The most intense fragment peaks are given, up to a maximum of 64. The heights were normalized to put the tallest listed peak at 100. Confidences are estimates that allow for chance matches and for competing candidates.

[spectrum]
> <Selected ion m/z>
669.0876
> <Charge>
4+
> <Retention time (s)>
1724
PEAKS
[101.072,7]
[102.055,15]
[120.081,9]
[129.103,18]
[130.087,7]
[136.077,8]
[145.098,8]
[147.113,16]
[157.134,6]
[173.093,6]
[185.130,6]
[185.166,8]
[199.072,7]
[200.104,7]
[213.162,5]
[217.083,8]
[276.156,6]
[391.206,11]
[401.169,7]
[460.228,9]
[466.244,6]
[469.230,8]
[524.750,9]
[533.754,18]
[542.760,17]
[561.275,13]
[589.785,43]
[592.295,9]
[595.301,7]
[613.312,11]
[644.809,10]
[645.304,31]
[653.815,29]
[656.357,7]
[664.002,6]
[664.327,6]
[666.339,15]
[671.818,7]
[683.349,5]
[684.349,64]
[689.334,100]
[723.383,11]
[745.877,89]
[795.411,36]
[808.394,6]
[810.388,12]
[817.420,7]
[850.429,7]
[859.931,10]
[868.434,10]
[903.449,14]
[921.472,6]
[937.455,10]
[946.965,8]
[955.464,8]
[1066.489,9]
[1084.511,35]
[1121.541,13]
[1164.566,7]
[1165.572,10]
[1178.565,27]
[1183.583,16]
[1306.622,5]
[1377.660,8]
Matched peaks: {"Imm-Q": 101.072, "Imm-E": 102.055, "Imm-F": 120.081, "y1-H2O": 129.103, "y1-NH3": 130.087, "Imm-Y": 136.077, "y1": 147.113, "int(IA-CO)": 157.134, "int(IA)": 185.130, "int(VI-CO)": 185.166, "int(SE-H2O)": 199.072, "int(AQ)": 200.104, "int(VI)": 213.162, "int(SE)": 217.083, "y2": 276.156, "b8²⁺": 391.206, "int(PSSE)": 401.169, "b5": 466.244, "b10-H2O²⁺": 469.230, "b11-H2O²⁺": 533.754, "b11²⁺": 542.760, "y9²⁺": 561.275, "y10²⁺": 589.785, "b12²⁺": 592.295, "b6-H2O": 595.301, "b6": 613.312, "y11-H2O²⁺": 644.809, "y11-NH3²⁺": 645.304, "y11²⁺": 653.815, "a7": 656.357, "y18³⁺": 664.002, "b7-H2O": 666.339, "b7": 684.349, "y12²⁺": 689.334, "y6": 723.383, "y13²⁺": 745.877, "y14²⁺": 795.411, "b9-H2O": 850.429, "y15²⁺": 859.931, "b9": 868.434, "y16²⁺": 903.449, "b10-H2O": 937.455, "y17²⁺": 946.965, "b10": 955.464, "b11": 1084.511, "y9": 1121.541, "b12-H2O": 1165.572, "y10": 1178.565, "b12": 1183.583, "y11": 1306.622, "y12": 1377.660}
Candidate: GGLHTFAPSSEVIAQGPWDRAGYEK (0.99)
Backbone bonds with an ion: 15 of 24
Source protein: OmpA family protein (DVU_1422, Q72C62)
Position in protein: 93-117
Taxon: Nitratidesulfovibrio vulgaris
Neutral mass: 2672.321 Da

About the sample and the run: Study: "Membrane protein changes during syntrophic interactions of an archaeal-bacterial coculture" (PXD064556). Species listed for the study: Nitratidesulfovibrio vulgaris str. Hildenborough and Methanococcus maripaludis S2. Sample details: material: whole cells; medium: CCMA medium, anaerobic, 37 °C; time: stationary phase. enzyme=trypsin. Run on Orbitrap Exploris 480, fragmented with HCD.